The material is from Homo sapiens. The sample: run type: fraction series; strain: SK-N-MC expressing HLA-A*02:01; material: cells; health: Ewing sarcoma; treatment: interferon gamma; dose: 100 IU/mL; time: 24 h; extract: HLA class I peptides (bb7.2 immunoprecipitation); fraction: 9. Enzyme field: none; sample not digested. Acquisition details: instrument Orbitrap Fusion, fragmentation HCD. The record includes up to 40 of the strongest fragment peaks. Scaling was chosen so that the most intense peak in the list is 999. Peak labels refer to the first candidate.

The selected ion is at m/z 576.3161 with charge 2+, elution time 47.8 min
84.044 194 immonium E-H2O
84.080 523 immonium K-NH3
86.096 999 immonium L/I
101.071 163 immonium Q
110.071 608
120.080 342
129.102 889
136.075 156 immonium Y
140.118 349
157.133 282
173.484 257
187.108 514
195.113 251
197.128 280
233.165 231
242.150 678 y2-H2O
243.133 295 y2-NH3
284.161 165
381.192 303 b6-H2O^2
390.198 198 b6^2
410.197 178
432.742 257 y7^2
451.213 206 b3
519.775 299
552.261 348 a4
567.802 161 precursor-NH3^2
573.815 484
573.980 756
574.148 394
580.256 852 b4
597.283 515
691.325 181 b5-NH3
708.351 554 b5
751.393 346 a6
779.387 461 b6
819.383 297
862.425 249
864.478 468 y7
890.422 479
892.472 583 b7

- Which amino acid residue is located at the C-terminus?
  Leucine or isoleucine, L/I.

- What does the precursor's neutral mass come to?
  1150.618 Da, from (m/z − 1.00728) × 2.

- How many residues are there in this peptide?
  It contains 9 residues.

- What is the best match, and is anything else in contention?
  RMYEKALQI
Confidence: 99%

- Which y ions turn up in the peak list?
  y7.

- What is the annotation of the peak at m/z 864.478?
  Ion: y7. m/z: 864.478. Corresponds to the last 7 residues (YEKALQI), charge 1+.